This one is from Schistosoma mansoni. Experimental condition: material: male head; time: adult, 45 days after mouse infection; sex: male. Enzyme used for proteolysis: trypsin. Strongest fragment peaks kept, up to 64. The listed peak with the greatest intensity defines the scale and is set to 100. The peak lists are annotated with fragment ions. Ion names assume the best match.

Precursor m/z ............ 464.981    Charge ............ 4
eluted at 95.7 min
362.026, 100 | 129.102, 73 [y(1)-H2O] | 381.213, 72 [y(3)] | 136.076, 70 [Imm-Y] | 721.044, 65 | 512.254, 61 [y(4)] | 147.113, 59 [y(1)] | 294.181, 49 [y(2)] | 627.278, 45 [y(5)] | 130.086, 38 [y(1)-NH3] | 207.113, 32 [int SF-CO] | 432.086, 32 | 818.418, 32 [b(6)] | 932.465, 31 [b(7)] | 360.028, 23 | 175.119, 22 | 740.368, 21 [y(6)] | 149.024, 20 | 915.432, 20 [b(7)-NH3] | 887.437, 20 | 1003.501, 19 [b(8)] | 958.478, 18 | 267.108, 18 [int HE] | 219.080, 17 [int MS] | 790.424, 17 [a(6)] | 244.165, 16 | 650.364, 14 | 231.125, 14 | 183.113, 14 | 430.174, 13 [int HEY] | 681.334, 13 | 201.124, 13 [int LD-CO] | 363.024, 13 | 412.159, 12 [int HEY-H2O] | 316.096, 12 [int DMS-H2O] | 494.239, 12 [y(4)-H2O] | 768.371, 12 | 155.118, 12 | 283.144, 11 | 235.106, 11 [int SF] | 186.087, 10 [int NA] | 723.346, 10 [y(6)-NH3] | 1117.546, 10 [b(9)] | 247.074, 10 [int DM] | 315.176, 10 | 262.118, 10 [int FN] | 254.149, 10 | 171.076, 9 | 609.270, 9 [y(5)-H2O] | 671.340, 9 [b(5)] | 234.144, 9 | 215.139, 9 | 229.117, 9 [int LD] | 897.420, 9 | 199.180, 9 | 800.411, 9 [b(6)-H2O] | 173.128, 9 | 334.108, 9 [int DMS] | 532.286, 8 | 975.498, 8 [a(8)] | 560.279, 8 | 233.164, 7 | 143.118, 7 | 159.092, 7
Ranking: {"LKHEYFNANLDMSFK": "99%"}
Molecular formula: C85H125N21O24S
Share of listed intensity explained: 62%
Bonds covered: 10 of 14
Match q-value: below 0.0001
Organism: Schistosoma mansoni
Observed mass: 1855.895 Da
Stretches of unproven order: L1-Y5